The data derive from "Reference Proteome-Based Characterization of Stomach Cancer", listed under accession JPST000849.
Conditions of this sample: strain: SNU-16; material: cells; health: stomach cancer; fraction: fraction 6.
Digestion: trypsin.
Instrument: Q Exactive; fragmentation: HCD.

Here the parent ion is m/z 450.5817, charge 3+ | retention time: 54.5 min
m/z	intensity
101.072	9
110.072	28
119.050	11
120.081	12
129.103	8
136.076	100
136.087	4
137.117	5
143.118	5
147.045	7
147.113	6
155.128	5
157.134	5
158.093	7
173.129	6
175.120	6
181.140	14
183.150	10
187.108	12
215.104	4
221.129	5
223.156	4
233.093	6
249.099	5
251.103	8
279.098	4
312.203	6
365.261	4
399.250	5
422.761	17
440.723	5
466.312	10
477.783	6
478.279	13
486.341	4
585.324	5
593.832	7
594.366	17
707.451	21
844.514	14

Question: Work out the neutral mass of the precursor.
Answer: (m/z − 1.00728) × 3 = 1348.723 Da.

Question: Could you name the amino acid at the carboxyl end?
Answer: Residue: arginine (R).

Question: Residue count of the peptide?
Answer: Residue count: 11.

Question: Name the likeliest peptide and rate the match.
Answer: YDVQHLQTALR(+6)
Confidence: almost certain
Alternatives: none found

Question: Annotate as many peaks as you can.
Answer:
mz,ion
101.072,imm Q
110.072,imm H
136.076,imm Y
181.140,y1+
187.108,int. DV-CO
215.104,int. DV
251.103,a2+
279.098,b2+
365.261,y3+
422.761,y7++
466.312,y4+
477.783,y8-H2O++
478.279,y8-NH3++
585.324,y10-NH3++
593.832,y10++
594.366,y5+
707.451,y6+
844.514,y7+